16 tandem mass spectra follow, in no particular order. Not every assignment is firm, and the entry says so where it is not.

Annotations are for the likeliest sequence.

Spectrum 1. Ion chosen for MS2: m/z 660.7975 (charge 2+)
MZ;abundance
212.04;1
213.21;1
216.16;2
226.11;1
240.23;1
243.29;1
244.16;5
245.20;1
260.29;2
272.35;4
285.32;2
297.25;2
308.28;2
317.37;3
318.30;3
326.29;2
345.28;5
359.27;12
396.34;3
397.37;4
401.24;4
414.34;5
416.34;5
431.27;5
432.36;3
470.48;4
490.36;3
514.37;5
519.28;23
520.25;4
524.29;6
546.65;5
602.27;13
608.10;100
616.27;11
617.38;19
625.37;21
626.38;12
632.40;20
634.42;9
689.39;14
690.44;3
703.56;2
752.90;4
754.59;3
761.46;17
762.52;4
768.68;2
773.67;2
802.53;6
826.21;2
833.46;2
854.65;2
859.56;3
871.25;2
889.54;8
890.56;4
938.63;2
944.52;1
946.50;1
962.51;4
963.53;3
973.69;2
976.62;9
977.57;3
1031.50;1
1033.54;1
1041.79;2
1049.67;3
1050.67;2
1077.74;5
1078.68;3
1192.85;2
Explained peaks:
y2: 272.35
y3: 359.27
y4: 519.28
y5: 632.40
y6: 761.46
y7: 889.54
y8: 976.62
y9: 1077.74
b2: 244.16
b3: 345.28
b6: 689.39
b7: 802.53
b8: 962.51
b9: 1049.67
b4-H2O: 414.34
b8-H2O: 944.52
b9-H2O: 1031.50
a2: 216.16
y4 iso1: 520.25
b6 iso1: 690.44
y6 iso1: 762.52
y7 iso1: 890.56
b8 iso1: 963.53
y8 iso1: 977.57
b9 iso1: 1050.67
y9 iso1: 1078.68
Ranked matches:
1) [+57.0215]-ADTSQEIC[+57.0215]SPR (40%)
2) AD[+57.0215]TSQEIC[+57.0215]SPR (35%)
Positional isomers that this scan does not fully resolve.

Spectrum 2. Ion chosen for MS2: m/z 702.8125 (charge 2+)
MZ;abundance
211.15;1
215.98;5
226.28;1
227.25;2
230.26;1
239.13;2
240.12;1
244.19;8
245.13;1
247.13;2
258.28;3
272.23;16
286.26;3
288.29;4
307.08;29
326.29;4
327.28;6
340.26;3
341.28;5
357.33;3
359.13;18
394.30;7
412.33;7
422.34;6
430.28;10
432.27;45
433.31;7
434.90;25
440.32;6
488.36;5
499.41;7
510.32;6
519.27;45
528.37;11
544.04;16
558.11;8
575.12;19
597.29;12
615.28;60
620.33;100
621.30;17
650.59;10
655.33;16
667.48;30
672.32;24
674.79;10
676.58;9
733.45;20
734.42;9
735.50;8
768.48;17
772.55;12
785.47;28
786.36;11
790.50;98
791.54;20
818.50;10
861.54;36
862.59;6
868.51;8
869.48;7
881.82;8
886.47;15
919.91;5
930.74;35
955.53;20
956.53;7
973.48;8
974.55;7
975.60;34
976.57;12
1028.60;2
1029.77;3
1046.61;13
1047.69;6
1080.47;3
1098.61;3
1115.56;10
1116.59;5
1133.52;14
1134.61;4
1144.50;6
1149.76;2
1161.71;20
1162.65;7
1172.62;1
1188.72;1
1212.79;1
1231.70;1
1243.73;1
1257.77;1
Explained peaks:
y2: 272.23
y3: 432.27
y4: 519.27
y5: 620.33
y6: 733.45
y7: 790.50
y8: 861.54
y9: 975.60
y9++: 488.36
y10: 1046.61
y11: 1161.71
b2: 244.19
b3: 359.13
b4: 430.28
b6: 615.28
b7: 672.32
b8: 785.47
b9: 886.47
b10: 973.48
b11: 1133.52
y10-H2O: 1028.60
y11-NH3: 1144.50
b3-H2O: 341.28
b4-H2O: 412.33
b6-H2O: 597.29
b7-NH3: 655.33
b9-H2O: 868.51
b10-H2O: 955.53
b11-H2O: 1115.56
y3 iso1: 433.31
y5 iso1: 621.30
y6 iso1: 734.42
b8 iso1: 786.36
y7 iso1: 791.54
y8 iso1: 862.59
y9 iso1: 976.57
y10 iso1: 1047.69
b11 iso1: 1134.61
y11 iso1: 1162.65
Ranked matches:
1) [+57.0215]-DADANAGLTSC[+57.0215]PR (60%)
2) D[+57.0215]ADANAGLTSC[+57.0215]PR (15%)
Positional isomers that this scan does not fully resolve.

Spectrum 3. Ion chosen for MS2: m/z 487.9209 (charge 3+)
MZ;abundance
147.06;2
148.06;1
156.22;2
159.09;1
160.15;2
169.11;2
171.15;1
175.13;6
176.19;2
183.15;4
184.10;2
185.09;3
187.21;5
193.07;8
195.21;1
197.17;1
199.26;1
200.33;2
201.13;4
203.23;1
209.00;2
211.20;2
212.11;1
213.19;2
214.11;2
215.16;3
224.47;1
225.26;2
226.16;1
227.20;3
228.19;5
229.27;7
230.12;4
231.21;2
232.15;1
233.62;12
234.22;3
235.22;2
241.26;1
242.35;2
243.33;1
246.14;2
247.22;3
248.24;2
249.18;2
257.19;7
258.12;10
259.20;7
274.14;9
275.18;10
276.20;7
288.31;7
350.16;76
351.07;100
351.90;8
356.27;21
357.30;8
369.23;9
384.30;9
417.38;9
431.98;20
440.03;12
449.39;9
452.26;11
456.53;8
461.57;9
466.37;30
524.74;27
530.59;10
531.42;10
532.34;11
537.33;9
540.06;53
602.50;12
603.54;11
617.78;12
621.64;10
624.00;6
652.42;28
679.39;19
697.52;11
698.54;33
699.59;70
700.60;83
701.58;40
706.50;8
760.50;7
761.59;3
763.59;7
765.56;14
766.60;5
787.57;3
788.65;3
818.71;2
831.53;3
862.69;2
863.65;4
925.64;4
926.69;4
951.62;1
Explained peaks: none made
Ranked matches: no reliable match

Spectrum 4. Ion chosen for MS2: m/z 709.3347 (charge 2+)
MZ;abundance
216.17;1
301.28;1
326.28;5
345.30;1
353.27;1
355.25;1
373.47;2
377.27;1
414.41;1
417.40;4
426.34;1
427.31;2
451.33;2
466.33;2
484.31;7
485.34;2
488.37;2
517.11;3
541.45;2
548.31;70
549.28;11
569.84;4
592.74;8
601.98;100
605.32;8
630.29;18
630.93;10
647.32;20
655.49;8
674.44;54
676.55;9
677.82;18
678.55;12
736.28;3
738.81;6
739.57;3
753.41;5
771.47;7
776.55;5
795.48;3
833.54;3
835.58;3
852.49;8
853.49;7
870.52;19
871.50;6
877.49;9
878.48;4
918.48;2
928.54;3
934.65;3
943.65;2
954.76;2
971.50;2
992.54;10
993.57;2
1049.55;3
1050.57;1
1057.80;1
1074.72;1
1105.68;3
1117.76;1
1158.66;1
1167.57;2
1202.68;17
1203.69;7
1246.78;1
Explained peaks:
y3: 451.33
y4: 548.31
y5: 647.32
y6: 776.55
y7: 877.49
y8: 992.54
y9: 1105.68
y10: 1202.68
y10++: 601.98
b5: 541.45
b7: 771.47
b8: 870.52
y5-NH3: 630.29
b7-H2O: 753.41
b8-H2O: 852.49
y4 iso1: 549.28
b8 iso1: 871.50
y7 iso1: 878.48
y8 iso1: 993.57
y10 iso1: 1203.69
Ranked matches:
1) [+57.0215]-GTPLDTEVPM[+15.9949]ER (65%)

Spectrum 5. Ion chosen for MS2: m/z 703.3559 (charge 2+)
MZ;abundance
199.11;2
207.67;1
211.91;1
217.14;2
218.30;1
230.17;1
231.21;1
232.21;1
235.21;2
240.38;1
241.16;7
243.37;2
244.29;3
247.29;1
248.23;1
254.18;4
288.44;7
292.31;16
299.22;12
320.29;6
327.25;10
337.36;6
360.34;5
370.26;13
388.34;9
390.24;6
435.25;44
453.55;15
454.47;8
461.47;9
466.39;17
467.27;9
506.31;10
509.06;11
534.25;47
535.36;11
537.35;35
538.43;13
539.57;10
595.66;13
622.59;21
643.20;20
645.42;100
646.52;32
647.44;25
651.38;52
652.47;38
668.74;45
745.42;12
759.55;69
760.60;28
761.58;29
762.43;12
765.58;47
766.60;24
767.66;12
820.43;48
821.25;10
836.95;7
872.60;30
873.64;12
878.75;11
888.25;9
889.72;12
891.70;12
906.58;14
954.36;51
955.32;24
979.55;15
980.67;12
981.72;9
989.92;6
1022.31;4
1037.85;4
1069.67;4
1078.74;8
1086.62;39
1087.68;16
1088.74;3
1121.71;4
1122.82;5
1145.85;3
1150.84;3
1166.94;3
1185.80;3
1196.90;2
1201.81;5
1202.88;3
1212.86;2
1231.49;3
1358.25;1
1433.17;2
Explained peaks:
y4: 461.47
y6: 645.42
y7: 759.55
y8: 872.60
y10: 1086.62
y11: 1185.80
b2: 320.29
b3: 435.25
b4: 534.25
b5: 647.44
b6: 761.58
y10-NH3: 1069.67
a2: 292.31
a4: 506.31
b4 iso1: 535.36
y6 iso1: 646.52
y7 iso1: 760.60
b6 iso1: 762.43
y8 iso1: 873.64
y10 iso1: 1087.68
Ranked matches:
1) [+57.0215]-YVDVLNPSGTQR (90%)
Protein's organism: Homo sapiens
Residues whose order the peaks leave open: P7-S8, G9-R12

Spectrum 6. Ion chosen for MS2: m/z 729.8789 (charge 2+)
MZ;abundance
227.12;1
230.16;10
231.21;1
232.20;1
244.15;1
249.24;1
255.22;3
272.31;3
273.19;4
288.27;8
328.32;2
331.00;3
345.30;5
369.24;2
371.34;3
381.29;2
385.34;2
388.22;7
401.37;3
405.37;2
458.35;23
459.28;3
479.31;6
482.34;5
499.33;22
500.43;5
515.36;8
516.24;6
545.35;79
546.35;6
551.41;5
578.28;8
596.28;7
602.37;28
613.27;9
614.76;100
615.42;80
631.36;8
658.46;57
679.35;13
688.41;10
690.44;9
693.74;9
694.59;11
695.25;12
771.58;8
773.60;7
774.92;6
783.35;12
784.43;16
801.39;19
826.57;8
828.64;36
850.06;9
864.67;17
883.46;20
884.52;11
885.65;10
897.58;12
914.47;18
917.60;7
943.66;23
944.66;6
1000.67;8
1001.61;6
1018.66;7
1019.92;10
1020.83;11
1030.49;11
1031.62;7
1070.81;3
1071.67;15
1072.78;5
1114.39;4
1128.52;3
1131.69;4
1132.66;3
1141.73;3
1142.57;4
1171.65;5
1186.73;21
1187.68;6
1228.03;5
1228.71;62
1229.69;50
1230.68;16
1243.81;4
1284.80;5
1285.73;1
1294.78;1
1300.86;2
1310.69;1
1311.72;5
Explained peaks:
y2: 288.27
y3: 401.37
y4: 458.35
y5: 545.35
y6: 658.46
y7: 771.58
y8: 828.64
y9: 943.66
y10: 1071.67
y11: 1186.73
b2: 273.19
b3: 388.22
b4: 516.24
b5: 631.36
b6: 688.41
b7: 801.39
b8: 914.47
b11: 1171.65
b12: 1284.80
b2-H2O: 255.22
b4-NH3: 499.33
b5-H2O: 613.27
b7-H2O: 783.35
b7-NH3: 784.43
a10: 1030.49
y4 iso1: 459.28
b4-NH3 iso1: 500.43
y5 iso1: 546.35
y9 iso1: 944.66
y10 iso1: 1072.78
y11 iso1: 1187.68
b12 iso1: 1285.73
Ranked matches:
1) [+57.0215]-TNDQDGLISGILR (45%)
2) TND[+57.0215]QDGLISGILR (5%)
Positional isomers that this scan does not fully resolve.

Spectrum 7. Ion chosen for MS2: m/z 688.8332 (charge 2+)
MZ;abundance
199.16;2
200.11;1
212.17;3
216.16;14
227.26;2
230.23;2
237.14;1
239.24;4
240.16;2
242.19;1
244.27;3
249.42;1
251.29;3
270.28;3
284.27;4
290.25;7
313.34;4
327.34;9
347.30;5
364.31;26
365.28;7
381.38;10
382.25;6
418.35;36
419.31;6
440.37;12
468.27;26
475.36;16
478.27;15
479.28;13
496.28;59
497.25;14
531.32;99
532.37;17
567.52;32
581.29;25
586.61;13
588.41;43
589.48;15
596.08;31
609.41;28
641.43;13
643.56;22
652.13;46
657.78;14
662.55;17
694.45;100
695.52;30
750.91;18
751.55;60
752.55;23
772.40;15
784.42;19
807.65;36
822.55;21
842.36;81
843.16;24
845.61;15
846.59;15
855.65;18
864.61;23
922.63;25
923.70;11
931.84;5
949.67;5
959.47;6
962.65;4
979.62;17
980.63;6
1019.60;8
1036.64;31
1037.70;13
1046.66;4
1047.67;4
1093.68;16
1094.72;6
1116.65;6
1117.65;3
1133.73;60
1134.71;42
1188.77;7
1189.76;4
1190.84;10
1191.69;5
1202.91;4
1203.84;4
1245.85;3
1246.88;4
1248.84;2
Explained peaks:
y2: 290.25
y3: 418.35
y4: 531.32
y5: 694.45
y6: 807.65
y7: 922.63
y8: 1036.64
y9: 1133.73
y9++: 567.52
b1: 244.27
b7: 959.47
y8-NH3: 1019.60
y9-NH3: 1116.65
a1: 216.16
a2: 313.34
y3 iso1: 419.31
y4 iso1: 532.37
y5 iso1: 695.52
y7 iso1: 923.70
y8 iso1: 1037.70
y9-NH3 iso1: 1117.65
y9 iso1: 1134.71
Ranked matches:
1) [+57.0215]-WPNDLYLQDR (70%)

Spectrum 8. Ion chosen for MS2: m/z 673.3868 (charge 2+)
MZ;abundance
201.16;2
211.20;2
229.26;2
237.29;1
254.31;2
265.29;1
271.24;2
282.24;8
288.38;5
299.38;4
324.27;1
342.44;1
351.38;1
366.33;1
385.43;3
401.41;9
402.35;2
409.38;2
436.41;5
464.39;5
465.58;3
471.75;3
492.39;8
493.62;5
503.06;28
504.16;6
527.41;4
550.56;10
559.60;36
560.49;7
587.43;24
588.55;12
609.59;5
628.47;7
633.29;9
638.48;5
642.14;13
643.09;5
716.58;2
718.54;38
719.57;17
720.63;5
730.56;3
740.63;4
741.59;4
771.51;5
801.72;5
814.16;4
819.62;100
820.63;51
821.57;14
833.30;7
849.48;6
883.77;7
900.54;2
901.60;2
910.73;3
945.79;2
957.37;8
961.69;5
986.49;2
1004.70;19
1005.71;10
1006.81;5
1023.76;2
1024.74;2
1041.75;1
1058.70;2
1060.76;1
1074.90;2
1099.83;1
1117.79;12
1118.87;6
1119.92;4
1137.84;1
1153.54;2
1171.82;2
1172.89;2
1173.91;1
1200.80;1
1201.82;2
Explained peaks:
y2: 288.38
y3: 401.41
y4: 587.43
y5: 718.54
y6: 819.62
y7: 1004.70
y7++: 503.06
y8: 1117.79
y8++: 559.60
b2: 229.26
b4: 527.41
b5: 628.47
b8: 1058.70
b9: 1171.82
y8-H2O++: 550.56
b2-H2O: 211.20
a2: 201.16
y3 iso1: 402.35
y4 iso1: 588.55
y5 iso1: 719.57
y6 iso1: 820.63
y7 iso1: 1005.71
y8 iso1: 1118.87
Ranked matches:
1) EVLK[+57.0215]TMWLLR (90%)
Protein's organism: Gallus gallus
Residues whose order the peaks leave open: E1-V2

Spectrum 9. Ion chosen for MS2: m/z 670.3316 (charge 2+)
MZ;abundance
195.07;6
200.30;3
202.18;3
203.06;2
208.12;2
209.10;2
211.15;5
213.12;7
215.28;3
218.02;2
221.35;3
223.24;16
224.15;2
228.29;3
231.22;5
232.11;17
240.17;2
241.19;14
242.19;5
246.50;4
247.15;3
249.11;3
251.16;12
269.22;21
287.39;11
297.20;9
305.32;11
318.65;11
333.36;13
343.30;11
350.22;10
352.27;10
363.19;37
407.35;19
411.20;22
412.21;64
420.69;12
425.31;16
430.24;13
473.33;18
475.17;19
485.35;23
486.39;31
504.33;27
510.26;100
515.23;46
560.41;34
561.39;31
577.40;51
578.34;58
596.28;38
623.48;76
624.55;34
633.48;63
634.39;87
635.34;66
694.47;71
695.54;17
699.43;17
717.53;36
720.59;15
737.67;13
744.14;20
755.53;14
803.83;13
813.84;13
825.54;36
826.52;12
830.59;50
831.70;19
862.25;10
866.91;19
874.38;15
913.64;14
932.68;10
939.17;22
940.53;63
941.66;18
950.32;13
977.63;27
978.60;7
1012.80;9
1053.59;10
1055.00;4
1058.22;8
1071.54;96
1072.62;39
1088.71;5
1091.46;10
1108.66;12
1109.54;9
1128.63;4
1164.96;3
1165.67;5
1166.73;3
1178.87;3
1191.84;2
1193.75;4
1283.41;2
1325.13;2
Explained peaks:
y2: 232.11
y3: 363.19
y4: 510.26
y5: 623.48
y6: 694.47
y7: 825.54
y8: 940.53
y9: 1071.54
b2: 269.22
b4: 515.23
b6: 717.53
b7: 830.59
b8: 977.63
b9: 1108.66
b10: 1165.67
y2-NH3: 215.28
y9-H2O: 1053.59
b2-H2O: 251.16
b6-H2O: 699.43
a2: 241.19
y5 iso1: 624.55
y6 iso1: 695.54
y7 iso1: 826.52
b7 iso1: 831.70
y8 iso1: 941.66
b8 iso1: 978.60
y9 iso1: 1072.62
b9 iso1: 1109.54
Ranked matches:
1) [+42.0106]-LLMDMALFMGR (85%)
Protein's organism: Homo sapiens
Residues whose order the peaks leave open: L1-L2

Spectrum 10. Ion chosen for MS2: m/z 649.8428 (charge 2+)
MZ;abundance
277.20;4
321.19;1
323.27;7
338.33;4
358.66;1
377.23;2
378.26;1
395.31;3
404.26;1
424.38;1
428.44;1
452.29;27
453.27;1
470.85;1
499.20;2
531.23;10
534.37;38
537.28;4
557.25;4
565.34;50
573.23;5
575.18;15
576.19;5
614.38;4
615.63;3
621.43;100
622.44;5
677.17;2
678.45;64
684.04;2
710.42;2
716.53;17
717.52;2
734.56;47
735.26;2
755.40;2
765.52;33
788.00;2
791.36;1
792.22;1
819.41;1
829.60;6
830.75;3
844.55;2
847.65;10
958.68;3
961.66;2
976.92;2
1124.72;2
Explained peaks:
y2: 338.33
y4: 534.37
y5: 621.43
y6: 734.56
y7: 847.65
b2: 323.27
b3: 452.29
b4: 565.34
b5: 678.45
b6: 765.52
b8: 961.66
b9: 1124.72
y6-H2O: 716.53
y7-H2O: 829.60
y8-H2O: 958.68
b7-H2O: 844.55
a4: 537.28
b3 iso1: 453.27
y5 iso1: 622.44
y7-H2O iso1: 830.75
Ranked matches:
1) [+27.9949]-FFEILSPVYR (90%)
Protein's organism: Homo sapiens
Residues whose order the peaks leave open: F1-F2, P7-V8

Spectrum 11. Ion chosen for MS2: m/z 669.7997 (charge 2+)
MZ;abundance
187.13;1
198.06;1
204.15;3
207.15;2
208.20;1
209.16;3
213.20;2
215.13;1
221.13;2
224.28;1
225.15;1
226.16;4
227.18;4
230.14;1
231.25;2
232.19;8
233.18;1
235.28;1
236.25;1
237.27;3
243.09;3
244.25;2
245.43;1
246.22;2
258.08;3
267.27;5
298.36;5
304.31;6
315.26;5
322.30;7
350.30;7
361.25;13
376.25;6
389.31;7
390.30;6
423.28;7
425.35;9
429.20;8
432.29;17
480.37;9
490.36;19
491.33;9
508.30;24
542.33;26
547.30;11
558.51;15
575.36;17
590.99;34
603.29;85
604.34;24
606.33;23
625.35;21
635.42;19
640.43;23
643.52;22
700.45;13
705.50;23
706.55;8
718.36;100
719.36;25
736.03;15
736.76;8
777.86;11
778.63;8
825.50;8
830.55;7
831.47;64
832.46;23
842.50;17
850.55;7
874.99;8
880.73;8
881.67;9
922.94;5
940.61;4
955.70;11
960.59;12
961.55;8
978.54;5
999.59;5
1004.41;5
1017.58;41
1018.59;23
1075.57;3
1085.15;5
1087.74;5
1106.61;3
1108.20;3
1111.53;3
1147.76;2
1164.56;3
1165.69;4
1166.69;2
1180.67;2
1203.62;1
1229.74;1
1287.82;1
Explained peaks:
y4: 432.29
y6: 603.29
y7: 718.36
y8: 831.47
y9: 960.59
y10: 1017.58
y11: 1180.67
y11++: 590.99
b3: 322.30
b5: 508.30
b10: 978.54
b12: 1164.56
y7-H2O: 700.45
y10-H2O: 999.59
b5-H2O: 490.36
a5: 480.37
y3 or b4-H2O: 361.25
y6 iso1: 604.34
y8 iso1: 832.46
y9 iso1: 961.55
y10 iso1: 1018.59
Ranked matches:
1) TGYGELN[+0.9840]GNAGER (95%)
Protein's organism: Homo sapiens
Residues whose order the peaks leave open: T1-G2, G8-N9, G11-E12

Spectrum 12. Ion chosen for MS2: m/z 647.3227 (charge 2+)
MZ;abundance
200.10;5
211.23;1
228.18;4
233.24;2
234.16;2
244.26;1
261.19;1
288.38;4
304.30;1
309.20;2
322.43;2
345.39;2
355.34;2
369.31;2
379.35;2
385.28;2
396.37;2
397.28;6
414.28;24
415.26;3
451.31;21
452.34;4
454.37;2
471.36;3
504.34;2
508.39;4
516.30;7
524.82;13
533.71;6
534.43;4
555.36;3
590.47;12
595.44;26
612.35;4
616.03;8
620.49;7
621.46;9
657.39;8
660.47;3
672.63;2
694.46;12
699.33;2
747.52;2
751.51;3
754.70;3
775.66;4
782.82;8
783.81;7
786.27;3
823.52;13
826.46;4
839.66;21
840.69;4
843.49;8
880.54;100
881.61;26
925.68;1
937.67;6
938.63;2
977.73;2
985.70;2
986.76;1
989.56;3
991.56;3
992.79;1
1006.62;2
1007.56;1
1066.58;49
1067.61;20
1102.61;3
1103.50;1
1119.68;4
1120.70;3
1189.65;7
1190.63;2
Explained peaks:
y2: 288.38
y3: 451.31
y5: 823.52
y6: 880.54
y7: 1066.58
y8++: 590.47
b2: 228.18
b3: 414.28
b4: 471.36
b5: 657.39
b6: 843.49
b8: 1119.68
y4-NH3: 620.49
y7-H2O++: 524.82
b2-NH3: 211.23
b3-H2O: 396.37
b3-NH3: 397.28
b4-NH3: 454.37
b6-NH3: 826.46
b7-NH3: 989.56
b8-NH3: 1102.61
b3 iso1: 415.26
y3 iso1: 452.34
y6 iso1: 881.61
y7 iso1: 1067.61
b8-NH3 iso1: 1103.50
b8 iso1: 1120.70
Ranked matches:
1) NLE[+57.0215]GWWYIR (90%)
Protein's organism: Homo sapiens
Residues whose order the peaks leave open: none

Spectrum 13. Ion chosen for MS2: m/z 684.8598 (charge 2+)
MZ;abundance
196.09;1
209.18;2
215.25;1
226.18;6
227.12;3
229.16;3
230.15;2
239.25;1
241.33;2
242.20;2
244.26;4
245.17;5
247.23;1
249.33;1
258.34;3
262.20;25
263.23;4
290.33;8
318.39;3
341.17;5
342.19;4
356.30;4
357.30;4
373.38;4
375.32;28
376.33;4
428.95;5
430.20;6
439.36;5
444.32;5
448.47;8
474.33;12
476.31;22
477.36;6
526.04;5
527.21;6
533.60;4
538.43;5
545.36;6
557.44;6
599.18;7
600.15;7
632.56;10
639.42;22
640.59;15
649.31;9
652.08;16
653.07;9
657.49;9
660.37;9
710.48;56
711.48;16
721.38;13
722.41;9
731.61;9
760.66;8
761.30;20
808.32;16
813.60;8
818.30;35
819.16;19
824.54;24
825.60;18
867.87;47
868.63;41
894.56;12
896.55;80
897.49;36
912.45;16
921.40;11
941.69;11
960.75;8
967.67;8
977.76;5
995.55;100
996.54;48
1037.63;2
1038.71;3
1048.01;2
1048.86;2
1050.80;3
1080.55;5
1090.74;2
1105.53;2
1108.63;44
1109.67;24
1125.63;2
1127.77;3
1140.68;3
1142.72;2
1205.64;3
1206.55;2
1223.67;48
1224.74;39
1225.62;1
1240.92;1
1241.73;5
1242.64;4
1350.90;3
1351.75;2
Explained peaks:
y6: 824.54
y7: 996.54
y8: 1127.77
b3: 373.38
b4: 545.36
b6: 818.30
y9-NH3: 1223.67
b4-H2O: 527.21
b6 iso1: 819.16
y9-NH3 iso1: 1224.74
Ranked matches:
1) KLMD[+57.0215]LC[+57.0215]FTKR (35%)
2) KLM[+57.0215]DLC[+57.0215]FTKR (5%)
Positional isomers that this scan does not fully resolve.

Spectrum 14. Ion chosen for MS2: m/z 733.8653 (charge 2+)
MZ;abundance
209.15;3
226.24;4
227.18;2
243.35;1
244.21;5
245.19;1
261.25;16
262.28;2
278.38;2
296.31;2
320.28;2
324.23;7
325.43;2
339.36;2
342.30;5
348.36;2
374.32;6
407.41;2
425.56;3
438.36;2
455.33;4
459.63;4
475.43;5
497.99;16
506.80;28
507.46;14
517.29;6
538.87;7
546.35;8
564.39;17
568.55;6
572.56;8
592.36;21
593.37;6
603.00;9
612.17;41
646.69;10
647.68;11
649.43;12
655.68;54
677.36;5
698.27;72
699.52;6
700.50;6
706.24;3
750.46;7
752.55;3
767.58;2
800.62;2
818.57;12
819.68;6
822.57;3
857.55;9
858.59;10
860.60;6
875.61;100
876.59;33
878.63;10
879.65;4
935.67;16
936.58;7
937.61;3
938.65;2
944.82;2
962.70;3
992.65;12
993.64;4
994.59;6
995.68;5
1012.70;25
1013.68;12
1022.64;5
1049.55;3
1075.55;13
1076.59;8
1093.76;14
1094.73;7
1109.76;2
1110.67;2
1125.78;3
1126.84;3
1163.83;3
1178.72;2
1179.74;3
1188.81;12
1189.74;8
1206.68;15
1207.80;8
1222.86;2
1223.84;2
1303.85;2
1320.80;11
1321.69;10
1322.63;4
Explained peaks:
y2: 261.25
y3: 374.32
y4: 475.43
y7: 818.57
y8: 875.61
y9: 1012.70
y9++: 506.80
y10: 1125.78
y11: 1222.86
y11++: 612.17
y12++: 655.68
b3: 342.30
b4: 455.33
b5: 592.36
b6: 649.43
b7: 750.46
b8: 878.63
b9: 992.65
b10: 1093.76
b11: 1206.68
b12: 1320.80
y2-NH3: 244.21
y6-H2O: 699.52
y7-H2O: 800.62
y8-H2O: 857.55
y8-NH3: 858.59
y9-H2O: 994.59
y9-H2O++: 497.99
y11-H2O++: 603.00
y12-H2O++: 646.69
b3-H2O: 324.23
b8-H2O: 860.60
b10-H2O: 1075.55
b11-H2O: 1188.81
a5: 564.39
a11: 1178.72
b5 iso1: 593.37
y7 iso1: 819.68
y8 iso1: 876.59
b8 iso1: 879.65
b9 iso1: 993.64
y9 iso1: 1013.68
b10 iso1: 1094.73
b11 iso1: 1207.80
y11 iso1: 1223.84
b12 iso1: 1321.69
Ranked matches:
1) [+27.9949]-ESPLHGTQNTINK (90%)
Protein's organism: Gallus gallus
Residues whose order the peaks leave open: none

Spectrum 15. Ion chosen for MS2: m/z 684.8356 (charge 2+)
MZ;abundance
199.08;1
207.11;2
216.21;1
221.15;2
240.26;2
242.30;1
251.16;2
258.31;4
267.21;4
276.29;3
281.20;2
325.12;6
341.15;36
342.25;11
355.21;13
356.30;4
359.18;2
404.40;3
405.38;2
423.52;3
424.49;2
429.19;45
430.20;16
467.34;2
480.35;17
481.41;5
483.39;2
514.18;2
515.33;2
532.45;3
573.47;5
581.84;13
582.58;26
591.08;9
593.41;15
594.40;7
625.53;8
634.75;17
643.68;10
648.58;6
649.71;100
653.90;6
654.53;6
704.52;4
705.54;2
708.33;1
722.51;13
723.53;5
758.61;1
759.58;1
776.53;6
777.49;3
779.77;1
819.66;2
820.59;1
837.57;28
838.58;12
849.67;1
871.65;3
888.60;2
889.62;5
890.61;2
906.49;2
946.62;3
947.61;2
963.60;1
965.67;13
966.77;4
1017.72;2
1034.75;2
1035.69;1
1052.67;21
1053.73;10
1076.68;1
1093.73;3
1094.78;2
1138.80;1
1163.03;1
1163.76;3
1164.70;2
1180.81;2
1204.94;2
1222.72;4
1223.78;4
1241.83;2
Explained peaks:
y2: 276.29
y4: 480.35
y5: 593.41
y6: 722.51
y7: 837.57
y8: 965.67
y9: 1052.67
y10++: 591.08
y11++: 634.75
b4: 404.40
b5: 532.45
b7: 776.53
b8: 889.62
b9: 946.62
b10: 1093.73
b11: 1222.72
y2-H2O: 258.31
y6-H2O: 704.52
y10-NH3: 1163.76
y10-H2O++: 581.84
b8-H2O: 871.65
y4 iso1: 481.41
y5 iso1: 594.40
y6 iso1: 723.53
b7 iso1: 777.49
y7 iso1: 838.58
b8 iso1: 890.61
y8 iso1: 966.77
y9 iso1: 1053.73
b10 iso1: 1094.78
y10-NH3 iso1: 1164.70
Ranked matches:
1) TSQSKDEIGFEK (99%)
Protein's organism: Homo sapiens
Residues whose order the peaks leave open: none

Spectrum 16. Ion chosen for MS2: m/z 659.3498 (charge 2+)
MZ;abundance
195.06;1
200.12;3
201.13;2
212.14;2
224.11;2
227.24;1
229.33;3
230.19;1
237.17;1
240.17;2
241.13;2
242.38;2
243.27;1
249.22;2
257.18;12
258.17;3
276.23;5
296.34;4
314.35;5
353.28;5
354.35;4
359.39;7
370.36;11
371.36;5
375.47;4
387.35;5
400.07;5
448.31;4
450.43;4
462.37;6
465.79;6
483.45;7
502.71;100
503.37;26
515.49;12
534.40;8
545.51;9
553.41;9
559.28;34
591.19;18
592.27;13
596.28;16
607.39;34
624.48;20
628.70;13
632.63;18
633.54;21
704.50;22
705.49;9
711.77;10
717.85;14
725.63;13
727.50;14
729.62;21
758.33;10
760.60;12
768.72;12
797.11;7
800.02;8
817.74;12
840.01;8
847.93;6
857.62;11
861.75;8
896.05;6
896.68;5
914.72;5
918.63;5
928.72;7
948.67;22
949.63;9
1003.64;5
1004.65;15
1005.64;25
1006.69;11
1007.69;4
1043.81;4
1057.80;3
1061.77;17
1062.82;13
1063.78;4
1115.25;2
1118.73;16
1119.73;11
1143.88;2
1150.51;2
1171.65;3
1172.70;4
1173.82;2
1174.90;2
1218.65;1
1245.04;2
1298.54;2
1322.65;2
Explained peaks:
y2: 276.23
y3: 462.37
y5: 704.50
y7: 918.63
y8: 1005.64
y8++: 503.37
y9: 1118.73
b2: 200.12
b7: 727.50
b10: 1171.65
b3-NH3: 296.34
b5-H2O: 483.45
y5 iso1: 705.49
y8 iso1: 1006.69
y9 iso1: 1119.73
Ranked matches:
1) AQLSTILEE[+57.0215]EK (50%)
2) AQLSTILE[+57.0215]EEK (20%)
Positional isomers that this scan does not fully resolve.

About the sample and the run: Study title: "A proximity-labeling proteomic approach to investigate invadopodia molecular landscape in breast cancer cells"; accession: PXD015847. The analysed material came from Homo sapiens. The proteins underwent trypsin digestion. Tandem mass spectra were obtained on LTQ Orbitrap Velos. Fragment m/z values are accurate only to about 0.5.